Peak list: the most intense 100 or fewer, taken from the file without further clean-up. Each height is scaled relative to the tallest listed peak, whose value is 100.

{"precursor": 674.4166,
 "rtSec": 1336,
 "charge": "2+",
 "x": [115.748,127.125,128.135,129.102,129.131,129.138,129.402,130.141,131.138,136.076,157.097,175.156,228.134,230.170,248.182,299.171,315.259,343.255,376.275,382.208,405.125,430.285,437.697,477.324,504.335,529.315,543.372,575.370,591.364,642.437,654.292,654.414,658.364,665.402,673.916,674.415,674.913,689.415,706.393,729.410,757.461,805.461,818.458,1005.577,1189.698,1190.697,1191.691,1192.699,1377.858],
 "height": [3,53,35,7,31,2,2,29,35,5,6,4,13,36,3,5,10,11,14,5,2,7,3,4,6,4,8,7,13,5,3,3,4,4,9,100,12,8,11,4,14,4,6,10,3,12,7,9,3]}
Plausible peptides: {"[TMT6plex]-ISLVDNTK[TMT6plex]": "99%"}
Modifications: a TMT 6/10/11-plex tag on the N-terminus and a TMT 6/10/11-plex tag on K8
Formula: C54[13C]8H108N12[15N]2O18
Mass error: +0.8 ppm
Bonds covered: 7 of 7
Source protein: Epsilon-sarcoglycan (SGCE, A0A8V0X9R2)
Location: 268-275
Protein's organism: Gallus gallus
Measured neutral mass: 1346.819 Da
Stretches of unproven order: none
Assigned peaks:
reporter	127.125
reporter	128.135
reporter	129.131
reporter	129.138
reporter	130.141
reporter	131.138
intact tag	230.170
a1+	315.259
b1+	343.255
y1+	376.275
b2+	430.285
y2+	477.324
b3+	543.372
y3+	591.364
b4+	642.437
p-H2O++	665.402
p++	674.415
p++ iso1	674.913
y4+	706.393
b5+	757.461
y5+	805.461
y7+	1005.577

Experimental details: Source organism: Gallus gallus. The sample: strain: specific-pathogen-free chicken; material: bursa of Fabricius; fraction: 5. The proteins underwent trypsin digestion. Fragmentation was carried out by HCD, with Q Exactive Plus as the instrument.